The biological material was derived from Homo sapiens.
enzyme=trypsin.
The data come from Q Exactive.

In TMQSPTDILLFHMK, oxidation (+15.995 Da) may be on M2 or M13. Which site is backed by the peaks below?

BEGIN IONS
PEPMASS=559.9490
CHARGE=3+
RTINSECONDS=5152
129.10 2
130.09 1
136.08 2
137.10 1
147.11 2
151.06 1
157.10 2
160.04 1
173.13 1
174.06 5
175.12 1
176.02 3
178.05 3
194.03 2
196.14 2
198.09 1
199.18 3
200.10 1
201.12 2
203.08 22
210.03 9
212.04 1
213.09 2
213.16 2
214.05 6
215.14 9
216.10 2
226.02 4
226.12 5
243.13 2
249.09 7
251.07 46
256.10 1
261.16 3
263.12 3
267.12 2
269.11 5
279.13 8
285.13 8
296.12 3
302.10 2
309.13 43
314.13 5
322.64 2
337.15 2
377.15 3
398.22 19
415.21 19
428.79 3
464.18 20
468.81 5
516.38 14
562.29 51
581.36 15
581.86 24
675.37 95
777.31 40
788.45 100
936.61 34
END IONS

y4 at 562.29, y5 at 675.37 and y6 at 788.45: consistent with M2, not with M13. Answer: M2 (TM[+15.9949]QSPTDILLFHMK).

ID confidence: 99%
Peak identities:
y1-H2O: 129.10
y1-NH3: 130.09
y1: 147.11
int(QS-H2O): 198.09
int(QS): 216.10
b2: 249.09
int(HM): 269.11
int(FH): 285.13
int(PTD-H2O): 296.12
int(PTD): 314.13
b3: 377.15
int(LFH): 398.22
y3: 415.21
b4: 464.18
y4: 562.29
y5: 675.37
b7: 777.31
y6: 788.45